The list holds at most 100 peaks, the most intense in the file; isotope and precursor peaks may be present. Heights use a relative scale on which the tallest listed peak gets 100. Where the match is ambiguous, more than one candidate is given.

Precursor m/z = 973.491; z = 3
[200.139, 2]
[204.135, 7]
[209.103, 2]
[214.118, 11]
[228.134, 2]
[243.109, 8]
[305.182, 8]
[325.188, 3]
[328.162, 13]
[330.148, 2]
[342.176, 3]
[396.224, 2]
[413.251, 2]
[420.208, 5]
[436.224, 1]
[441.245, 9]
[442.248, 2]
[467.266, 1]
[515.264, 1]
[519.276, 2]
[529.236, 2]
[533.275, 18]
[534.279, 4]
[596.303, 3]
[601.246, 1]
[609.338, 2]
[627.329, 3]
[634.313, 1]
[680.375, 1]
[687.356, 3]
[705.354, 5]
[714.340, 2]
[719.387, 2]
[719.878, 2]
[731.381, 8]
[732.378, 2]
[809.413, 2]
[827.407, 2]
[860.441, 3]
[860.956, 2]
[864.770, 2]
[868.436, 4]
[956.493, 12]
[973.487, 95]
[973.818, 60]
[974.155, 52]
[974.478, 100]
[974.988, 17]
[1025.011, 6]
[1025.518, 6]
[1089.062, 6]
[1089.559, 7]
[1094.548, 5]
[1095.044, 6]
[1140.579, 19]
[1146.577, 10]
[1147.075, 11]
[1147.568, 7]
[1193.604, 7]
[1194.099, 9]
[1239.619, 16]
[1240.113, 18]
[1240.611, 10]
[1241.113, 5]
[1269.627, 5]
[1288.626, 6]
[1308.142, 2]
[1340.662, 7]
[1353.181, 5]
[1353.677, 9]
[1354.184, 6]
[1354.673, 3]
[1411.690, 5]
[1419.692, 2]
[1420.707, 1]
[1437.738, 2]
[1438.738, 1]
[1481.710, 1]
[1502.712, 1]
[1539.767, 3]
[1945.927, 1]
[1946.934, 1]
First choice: NVNLWDKNSQGGPAPREPNLPTPMTGK
ID confidence: 0.99
Modifications: none
Chemical formula: C126H200N38O40S
Calculated monoisotopic mass: 2917.4505 Da
Matched intensity: 67%
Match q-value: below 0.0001
Neutral mass: 2917.451 Da
Residues whose order the peaks leave open: N1-V2, N8-Q10, G11-A14, P15-L20, G26-K27
Labelled peaks: 200.139 is NL-CO internal; 204.135 is y2; 214.118 is b2; 228.134 is NL internal; 243.109 is QGG internal; 305.182 is y3; 325.188 is PNL internal; 328.162 is b3; 330.148 is TPM internal; 413.251 is a4; 436.224 is y4; 441.245 is b4; 442.248 is b4 13C; 515.264 is y5-H2O; 519.276 is y10-H2O 2+; 533.275 is y5; 534.279 is y5 13C; 627.329 is b5; 634.313 is y6; 714.340 is y7-NH3; 719.387 is y13 2+; 731.381 is y7; 732.378 is y7 13C; 860.441 is y17 2+; 973.487 is prec 3+; 973.818 is prec 3+ 13C; 974.155 is prec 3+ 13C2; 1025.011 is y20 2+; 1025.518 is y20 2+ 13C; 1089.062 is y21 2+; 1089.559 is y21 2+ 13C; 1094.548 is b20 2+; 1095.044 is b20 2+ 13C; 1146.577 is y22 2+; 1147.075 is y22 2+ 13C; 1147.568 is y22 2+ 13C2; 1193.604 is b22 2+; 1194.099 is b22 2+ 13C; 1239.619 is y23 2+; 1240.113 is y23 2+ 13C; 1240.611 is y23 2+ 13C2; 1241.113 is y23 2+ 13C3; 1353.181 is y25 2+; 1353.677 is y25 2+ 13C; 1354.184 is y25 2+ 13C2; 1437.738 is y13; 1438.738 is y13 13C; 1481.710 is b14

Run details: Species sampled: Mus musculus. Peptides were produced with trypsin as the protease. Acquired on Q Exactive HF-X with HCD.